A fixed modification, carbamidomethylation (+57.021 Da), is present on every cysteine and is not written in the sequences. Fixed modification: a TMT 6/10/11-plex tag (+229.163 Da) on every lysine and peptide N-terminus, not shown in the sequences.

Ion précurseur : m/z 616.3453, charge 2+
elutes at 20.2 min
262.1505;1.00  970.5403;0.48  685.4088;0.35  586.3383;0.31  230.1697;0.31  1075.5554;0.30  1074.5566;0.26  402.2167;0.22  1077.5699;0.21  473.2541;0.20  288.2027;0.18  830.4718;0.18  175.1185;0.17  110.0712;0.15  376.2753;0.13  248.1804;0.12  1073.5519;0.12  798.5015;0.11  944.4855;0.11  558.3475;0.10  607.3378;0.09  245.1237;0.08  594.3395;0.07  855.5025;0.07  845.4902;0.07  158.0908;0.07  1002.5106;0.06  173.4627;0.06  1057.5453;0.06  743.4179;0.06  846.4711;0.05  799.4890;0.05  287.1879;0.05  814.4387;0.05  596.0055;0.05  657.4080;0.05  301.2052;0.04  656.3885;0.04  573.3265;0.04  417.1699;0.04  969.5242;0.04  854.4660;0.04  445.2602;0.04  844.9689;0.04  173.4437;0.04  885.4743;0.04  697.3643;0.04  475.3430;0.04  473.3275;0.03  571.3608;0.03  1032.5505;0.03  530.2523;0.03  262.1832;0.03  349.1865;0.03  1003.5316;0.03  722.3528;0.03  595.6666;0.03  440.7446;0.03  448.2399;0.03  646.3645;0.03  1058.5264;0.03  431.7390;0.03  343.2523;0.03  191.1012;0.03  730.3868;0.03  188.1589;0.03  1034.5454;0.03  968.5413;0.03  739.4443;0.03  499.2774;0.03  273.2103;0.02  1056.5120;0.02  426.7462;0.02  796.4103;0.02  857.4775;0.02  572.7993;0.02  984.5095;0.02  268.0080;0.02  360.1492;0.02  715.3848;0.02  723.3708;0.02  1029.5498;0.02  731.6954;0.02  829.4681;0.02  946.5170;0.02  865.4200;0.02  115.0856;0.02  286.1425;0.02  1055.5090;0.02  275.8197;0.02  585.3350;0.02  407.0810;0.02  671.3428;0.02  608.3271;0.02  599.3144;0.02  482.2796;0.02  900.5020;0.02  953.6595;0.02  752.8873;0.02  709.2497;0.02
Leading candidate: GDAIVLGDSR
Estimated confidence: almost certain
Modified residues: only the fixed ones
Molecular formula: C49[13C]4H91N14[15N]O18
Matched intensity: 51%
Observed mass: 1230.676 Da
Order taken from the database: none
Peak identities:
y2	262.1505
b8	970.5403
b5	685.4088
b4	586.3383
cleaved tag	230.1697
b2	402.2167
b3	473.2541
y8	830.4718
y1	175.1185
b6	798.5015
a4	558.3475
precursor-H2O++	607.3378
y2-NH3	245.1237
b7	855.5025
y1-NH3	158.0908
b1	287.1879
a5	657.4080
y4-NH3	417.1699
a3	445.2602
y5-NH3	530.2523
y3-NH3	360.1492

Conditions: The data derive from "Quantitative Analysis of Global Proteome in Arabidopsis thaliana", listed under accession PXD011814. Sample origin: Arabidopsis thaliana. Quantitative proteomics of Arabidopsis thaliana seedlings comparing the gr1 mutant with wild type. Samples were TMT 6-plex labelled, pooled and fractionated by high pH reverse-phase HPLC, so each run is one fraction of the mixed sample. Conditions of this sample: material: seedling. Enzymatic digestion was performed using trypsin. Spectra were acquired by HCD fragmentation; the instrument was Q Exactive.